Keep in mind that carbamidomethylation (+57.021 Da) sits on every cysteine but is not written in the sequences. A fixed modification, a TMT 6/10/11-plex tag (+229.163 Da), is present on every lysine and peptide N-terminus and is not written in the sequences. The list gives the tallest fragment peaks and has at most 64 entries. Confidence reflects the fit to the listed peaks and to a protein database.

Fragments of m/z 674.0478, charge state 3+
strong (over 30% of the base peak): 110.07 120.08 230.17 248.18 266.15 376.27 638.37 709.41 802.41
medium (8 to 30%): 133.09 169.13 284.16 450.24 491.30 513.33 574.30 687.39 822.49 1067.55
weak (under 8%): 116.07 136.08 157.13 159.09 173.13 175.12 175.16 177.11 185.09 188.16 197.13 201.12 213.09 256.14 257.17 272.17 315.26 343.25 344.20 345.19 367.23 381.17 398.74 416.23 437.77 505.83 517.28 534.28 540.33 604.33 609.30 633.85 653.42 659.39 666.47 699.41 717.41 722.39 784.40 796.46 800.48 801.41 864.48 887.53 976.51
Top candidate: DATGIDPVSLIAFDK, probability 0.99
Modifications: only the fixed ones
Monoisotopic mass: 2019.1294 Da
Order taken from the database: P7-L10
Identified fragments: 376.27: y1, 491.30: y2, 638.37: y3, 709.41: y4, 822.49: y5, 345.19: b1, 416.23: b2, 517.28: b3, 574.30: b4, 687.39: b5, 802.41: b6, 784.40: b6-H2O, 1067.55: b9-H2O, 659.39: a5, 169.13: PV-CO internal, 173.13: SL-CO internal, 185.09: DP-CO internal, 197.13: PV internal, 201.12: SL internal, 213.09: DP internal, 266.15: PVS-H2O internal, 284.16: PVS internal, 120.08: immonium F, 230.17: tag ion

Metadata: The enzyme used for digestion was trypsin.